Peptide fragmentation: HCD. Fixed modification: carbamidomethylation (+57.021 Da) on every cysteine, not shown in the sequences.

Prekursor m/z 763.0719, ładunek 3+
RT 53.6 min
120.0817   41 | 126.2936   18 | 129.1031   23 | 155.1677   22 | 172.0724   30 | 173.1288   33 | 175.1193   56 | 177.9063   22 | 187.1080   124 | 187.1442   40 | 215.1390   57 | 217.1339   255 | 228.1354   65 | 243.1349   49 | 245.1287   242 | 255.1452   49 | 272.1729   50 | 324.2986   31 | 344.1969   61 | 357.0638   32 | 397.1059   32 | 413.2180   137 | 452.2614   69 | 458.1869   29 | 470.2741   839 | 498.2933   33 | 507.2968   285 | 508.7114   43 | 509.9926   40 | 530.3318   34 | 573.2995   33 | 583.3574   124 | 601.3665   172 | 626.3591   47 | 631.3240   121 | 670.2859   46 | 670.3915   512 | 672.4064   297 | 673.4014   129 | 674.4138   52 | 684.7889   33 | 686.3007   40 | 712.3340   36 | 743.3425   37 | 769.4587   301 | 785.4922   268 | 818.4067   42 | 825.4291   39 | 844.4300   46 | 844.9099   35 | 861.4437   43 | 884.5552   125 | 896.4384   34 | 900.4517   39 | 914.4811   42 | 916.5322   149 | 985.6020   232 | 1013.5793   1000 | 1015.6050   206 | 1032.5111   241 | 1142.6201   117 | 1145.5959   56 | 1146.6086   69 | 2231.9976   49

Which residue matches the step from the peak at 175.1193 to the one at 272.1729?
Taking the difference yields 97.0536, in agreement with proline (P), residue mass 97.0528.

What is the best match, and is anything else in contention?
LTLDMSSLGNIEPFVSIPTPR
Assignment confidence: 99%
Next best: none close

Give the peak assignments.
imm. F (120.08), internal-GN (172.07), y1 (175.12), internal-VS (187.11), a2 (187.14), b2 (215.14), internal-PF-CO (217.13), internal-NI (228.14), internal-IE (243.13), internal-PF (245.13), y2-NH3 (255.15), y2 (272.17), internal-PFV (344.20), y4-H2O (452.26), y4 (470.27), y9-H2O 2+ (498.29), y9 2+ (507.30), y5 (583.36), y6 (670.39), y7 (769.46), b8 (861.44), b9-H2O (900.45), y17-NH3 2+ (914.48), y8 (916.53), y9 (1013.58), b10 (1032.51), y10 (1142.62), b11 (1145.60), b11 isotope (1146.61)

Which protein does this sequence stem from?
Receptor-type tyrosine-protein phosphatase R (PTPRR, Q15256), residues 343 to 363.

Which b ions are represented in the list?
b2, b8, b10 and b11.

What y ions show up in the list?
y1, y2, y4, y5, y6, y7, y8, y9 and y10.

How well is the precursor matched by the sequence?
Calculated m/z 763.0716 implies an error of +0.4 ppm.